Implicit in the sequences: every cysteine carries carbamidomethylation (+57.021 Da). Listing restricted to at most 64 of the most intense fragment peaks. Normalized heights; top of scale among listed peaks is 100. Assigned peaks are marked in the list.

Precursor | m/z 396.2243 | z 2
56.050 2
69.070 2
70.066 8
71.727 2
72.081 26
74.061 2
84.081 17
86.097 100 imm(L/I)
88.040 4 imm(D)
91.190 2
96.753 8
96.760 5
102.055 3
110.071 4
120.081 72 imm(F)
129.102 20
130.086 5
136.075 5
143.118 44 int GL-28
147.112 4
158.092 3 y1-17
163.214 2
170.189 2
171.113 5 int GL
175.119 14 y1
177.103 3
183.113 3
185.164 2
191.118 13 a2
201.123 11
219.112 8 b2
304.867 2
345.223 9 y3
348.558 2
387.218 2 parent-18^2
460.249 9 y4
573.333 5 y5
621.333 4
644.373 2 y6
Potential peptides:
1) FAIDGLR | 99%
Modified residues: none; Formula: C36H58N10O10; Theoretical neutral mass: 790.4337 Da; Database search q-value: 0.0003; From protein: Beta-1,4-glucuronyltransferase 1 (TRIADDRAFT_29667, B3S5L0); Residues: 76-82; Order taken from the database: G5-L6

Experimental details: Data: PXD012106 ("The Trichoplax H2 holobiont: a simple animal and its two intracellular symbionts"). Taxon: Trichoplax sp. H2. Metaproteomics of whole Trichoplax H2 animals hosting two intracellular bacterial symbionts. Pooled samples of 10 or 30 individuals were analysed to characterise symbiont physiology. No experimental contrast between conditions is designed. Sample details: material: whole animals. The peptides come from proteins digested with trypsin. For these measurements the instrument was Q Exactive and fragmentation was done by HCD.